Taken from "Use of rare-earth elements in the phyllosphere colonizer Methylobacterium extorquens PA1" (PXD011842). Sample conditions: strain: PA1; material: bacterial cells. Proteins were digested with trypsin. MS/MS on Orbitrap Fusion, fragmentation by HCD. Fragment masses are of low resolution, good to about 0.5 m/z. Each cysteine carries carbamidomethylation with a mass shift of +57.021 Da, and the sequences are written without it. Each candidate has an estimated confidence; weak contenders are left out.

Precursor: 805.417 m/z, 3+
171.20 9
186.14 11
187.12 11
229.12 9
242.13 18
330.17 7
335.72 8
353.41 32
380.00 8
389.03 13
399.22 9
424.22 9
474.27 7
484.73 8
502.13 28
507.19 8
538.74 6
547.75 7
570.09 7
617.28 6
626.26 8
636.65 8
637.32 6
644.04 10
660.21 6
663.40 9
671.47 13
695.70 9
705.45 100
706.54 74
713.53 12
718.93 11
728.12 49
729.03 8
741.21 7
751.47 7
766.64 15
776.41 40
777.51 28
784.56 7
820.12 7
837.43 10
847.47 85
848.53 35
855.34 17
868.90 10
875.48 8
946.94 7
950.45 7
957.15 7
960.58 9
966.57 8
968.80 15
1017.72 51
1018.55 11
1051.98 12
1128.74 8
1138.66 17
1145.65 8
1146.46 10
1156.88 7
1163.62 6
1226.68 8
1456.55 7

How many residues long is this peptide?
Its length is 24 residues.

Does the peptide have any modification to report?
No, none.

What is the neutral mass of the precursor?
2413.229 Da, which is the difference m/z − 1.00728 multiplied by 3.

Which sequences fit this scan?
LDGTDPNAALTSLQGLAAPTNAFR [very high, 99%]

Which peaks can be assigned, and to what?
b2+ at 229.12 | y6++ at 353.41 | y7++ at 389.03 | a5+ at 474.27 | b5+ at 502.13 | y4+ at 507.19 | b12-H2O++ at 570.09 | b13-H2O++ at 626.26 | y6+ at 705.45 | b7+ at 713.53 | b15-H2O++ at 718.93 | b15++ at 728.12 | y7+ at 776.41 | b17++ at 820.12 | b9-H2O+ at 837.43 | y8+ at 847.47 | y8+ 13C at 848.53 | b9+ at 855.34 | b10-H2O+ at 950.45 | y19++ at 957.15 | y9+ at 960.58 | y10+ at 1017.72 | y10+ 13C at 1018.55 | b12-H2O+ at 1138.66 | y11+ at 1145.65

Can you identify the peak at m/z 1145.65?
The peak at m/z 1145.65 comes from y11+, that is, the last 11 residues (QGLAAPTNAFR), charge 1+.

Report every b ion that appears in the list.
b2, b5, b7, b9, b15 and b17.